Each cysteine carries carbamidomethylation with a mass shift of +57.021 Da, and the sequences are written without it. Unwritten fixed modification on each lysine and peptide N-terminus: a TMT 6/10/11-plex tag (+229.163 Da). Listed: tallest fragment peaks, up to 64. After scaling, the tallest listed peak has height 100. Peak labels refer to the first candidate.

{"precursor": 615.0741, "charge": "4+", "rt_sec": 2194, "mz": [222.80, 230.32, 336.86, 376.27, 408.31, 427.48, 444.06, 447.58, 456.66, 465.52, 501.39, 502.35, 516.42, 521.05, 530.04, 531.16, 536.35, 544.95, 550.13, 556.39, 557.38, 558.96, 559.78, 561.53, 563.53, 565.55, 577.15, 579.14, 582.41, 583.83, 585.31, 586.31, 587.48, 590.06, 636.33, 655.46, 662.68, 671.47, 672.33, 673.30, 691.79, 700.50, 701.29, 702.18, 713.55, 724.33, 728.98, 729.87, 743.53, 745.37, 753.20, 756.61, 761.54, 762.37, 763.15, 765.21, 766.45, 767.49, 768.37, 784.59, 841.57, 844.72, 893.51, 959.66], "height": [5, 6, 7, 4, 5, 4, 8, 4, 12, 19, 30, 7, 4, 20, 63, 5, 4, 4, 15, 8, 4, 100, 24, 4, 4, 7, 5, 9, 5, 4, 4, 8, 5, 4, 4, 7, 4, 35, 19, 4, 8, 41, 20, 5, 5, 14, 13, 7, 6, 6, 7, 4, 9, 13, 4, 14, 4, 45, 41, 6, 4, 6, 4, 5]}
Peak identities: 465.52 [y7++], 530.04 [y8++ +E], 671.47 [y11++ +APD], 728.98 [y12++ +D], 586.31 [y15+++ +NAD], 501.39 [b5++], 558.96 [b6++ +D], 700.50 [b9++ +APD], 765.21 [b10++ +E], 724.33 [b15+++]
Leading candidate: NKNADDAPDEQEVERLR
Est. probability: 0.99
PTMs: only the fixed ones
Chemical formula: C96[13C]8H171N29[15N]2O37
Calculated mass: 2456.2661 Da
Matched intensity: 43%
Bond coverage: 6 of 16
Species: Pelagomonas calceolata
Neutral mass: 2456.267 Da
Residues whose order the peaks leave open: N1-K2, N3-D5, A7-D9, Q11-R15, L16-R17

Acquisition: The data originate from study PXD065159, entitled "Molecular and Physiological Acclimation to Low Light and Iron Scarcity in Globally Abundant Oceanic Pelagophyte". Species sampled: Pelagomonas calceolata. Enzyme used for proteolysis: trypsin. Setup: LTQ Orbitrap Velos, CID. Expect fragment mass errors of up to 0.5 m/z.